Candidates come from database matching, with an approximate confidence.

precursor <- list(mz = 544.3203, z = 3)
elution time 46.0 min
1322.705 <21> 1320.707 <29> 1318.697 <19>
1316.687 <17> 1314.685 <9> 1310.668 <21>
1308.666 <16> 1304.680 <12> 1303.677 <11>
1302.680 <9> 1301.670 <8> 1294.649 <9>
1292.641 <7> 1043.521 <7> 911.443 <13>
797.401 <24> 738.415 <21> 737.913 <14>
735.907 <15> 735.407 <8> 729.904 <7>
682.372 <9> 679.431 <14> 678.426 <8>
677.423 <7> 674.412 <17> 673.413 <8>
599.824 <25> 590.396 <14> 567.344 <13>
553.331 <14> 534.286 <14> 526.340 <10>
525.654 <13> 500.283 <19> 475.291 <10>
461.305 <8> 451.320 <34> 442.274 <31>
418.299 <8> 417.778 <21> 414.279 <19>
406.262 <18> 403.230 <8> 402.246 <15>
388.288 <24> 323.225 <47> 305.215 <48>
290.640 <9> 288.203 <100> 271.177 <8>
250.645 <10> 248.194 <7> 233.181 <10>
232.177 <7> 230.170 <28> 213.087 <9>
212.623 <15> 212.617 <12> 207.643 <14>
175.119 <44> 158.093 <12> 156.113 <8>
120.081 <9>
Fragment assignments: 120.081 is Imm-F; 305.215 is tag ion; 406.262 is b1; 417.778 is y4 2+; 451.320 is y1; 475.291 is y5 2+; 553.331 is b2; 590.396 is y2-NH3; 682.372 is b3; 797.401 is b4; 911.443 is b5
Match: (+304.21)-TFEDNIRK(+304.21), probability 99%
Calculated mass: 1629.9336 Da | Mass error: +3.4 ppm | Bonds covered: 6 of 7 | Protein: Crooked neck-like protein 1 (Crnkl1, P63154) | Protein positions: 69-76

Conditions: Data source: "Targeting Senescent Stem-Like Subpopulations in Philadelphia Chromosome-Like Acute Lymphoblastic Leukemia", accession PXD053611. Taxon: Mus musculus. Sample details: run type: fraction series; material: leukemia cells from xenograft; health: CRLF2-rearranged Ph-like B-cell acute lymphoblastic leukemia; treatment: ruxolitinib in vivo; extract: TiO2 phosphopeptide enrichment; mixed channels: ruxolitinib 0, 3, 7, 28, 56 days in two xenograft models; fraction: 11. The proteins were cleaved with trypsin. MS/MS on Q Exactive HF, fragmentation by HCD.